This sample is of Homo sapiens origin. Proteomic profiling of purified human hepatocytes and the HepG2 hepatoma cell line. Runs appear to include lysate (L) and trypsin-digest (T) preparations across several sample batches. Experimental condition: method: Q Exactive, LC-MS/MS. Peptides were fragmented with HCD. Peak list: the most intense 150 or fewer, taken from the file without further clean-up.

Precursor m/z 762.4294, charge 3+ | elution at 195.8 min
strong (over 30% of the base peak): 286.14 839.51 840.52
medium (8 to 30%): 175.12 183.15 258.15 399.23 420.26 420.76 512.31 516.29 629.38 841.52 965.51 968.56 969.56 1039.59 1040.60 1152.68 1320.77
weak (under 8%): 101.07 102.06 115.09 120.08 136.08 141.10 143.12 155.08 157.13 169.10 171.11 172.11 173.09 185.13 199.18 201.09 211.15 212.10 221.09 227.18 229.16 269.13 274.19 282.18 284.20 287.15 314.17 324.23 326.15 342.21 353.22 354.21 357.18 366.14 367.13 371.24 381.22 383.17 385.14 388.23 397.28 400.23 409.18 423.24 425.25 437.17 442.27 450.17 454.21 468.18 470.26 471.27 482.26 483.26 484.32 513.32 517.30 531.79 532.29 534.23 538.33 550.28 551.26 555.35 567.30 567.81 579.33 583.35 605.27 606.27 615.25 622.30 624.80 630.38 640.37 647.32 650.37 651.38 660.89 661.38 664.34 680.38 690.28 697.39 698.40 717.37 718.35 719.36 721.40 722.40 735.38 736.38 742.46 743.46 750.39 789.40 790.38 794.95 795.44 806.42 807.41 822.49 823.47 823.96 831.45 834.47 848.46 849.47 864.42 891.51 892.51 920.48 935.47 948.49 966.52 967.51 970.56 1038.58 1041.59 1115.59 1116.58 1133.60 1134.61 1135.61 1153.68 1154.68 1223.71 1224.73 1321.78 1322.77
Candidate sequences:
* DGILIAGGPGNPALAEPLIQNVR, 99%
PTMs: none
Molecular formula: C101H169N29O31
Precursor mass error: +5.4 ppm
Matched intensity: 75%
Organism: Homo sapiens
Precursor neutral mass: 2284.266 Da
Residues the ladder does not order: D1-I3, P9-N11
Ion assignments: {"839.51": "y7", "840.52": "y7 iso1", "286.14": "b3", "399.23": "b4", "1039.59": "y9", "420.26": "y7++", "1040.60": "y9 iso1", "968.56": "y8", "516.29": "y4", "965.51": "b11", "629.38": "y5", "420.76": "y7++ iso1", "1320.77": "y12", "1152.68": "y10", "841.52": "y7 iso2", "258.15": "a3", "183.15": "int. PL-CO", "512.31": "b5", "969.56": "y8 iso1", "175.12": "y1", "1153.68": "y10 iso1", "1133.60": "b13", "211.15": "int. PL", "1321.78": "y12 iso1", "269.13": "int. PGN", "482.26": "int. PALAE", "287.15": "b3 iso1", "185.13": "int. IA", "966.52": "b11 iso1", "169.10": "int. PA", "583.35": "b6", "742.46": "y6", "400.23": "b4 iso1", "484.32": "a5", "282.18": "int. PAL", "201.09": "int. AE", "388.23": "y3", "284.20": "int. GIL", "630.38": "y5 iso1", "199.18": "int. IL-CO", "1041.59": "y9 iso2", "555.35": "a6", "353.22": "int. PALA", "513.32": "b5 iso1", "517.30": "y4 iso1", "326.15": "int. GPGN", "227.18": "int. IL", "660.89": "y12++", "141.10": "int. PA-CO", "157.13": "int. IA-CO", "697.39": "b8", "314.17": "int. LAE", "743.46": "y6 iso1", "274.19": "y2", "948.49": "b11-NH3", "661.38": "y12++ iso1", "1322.77": "y12 iso2", "795.44": "y15++ iso1", "1223.71": "y11", "640.37": "b7", "1116.58": "b13-NH3", "822.49": "y7-NH3", "155.08": "int. GP", "171.11": "int. GI", "794.95": "y15++", "173.09": "int. AE-CO", "970.56": "y8 iso2", "1154.68": "y10 iso2", "102.06": "imm. E", "381.22": "b4-H2O", "324.23": "int. PLI", "101.07": "imm. Q", "143.12": "int. GI-CO", "212.10": "int. NP", "1115.59": "b13-H2O", "397.28": "int. GILI"}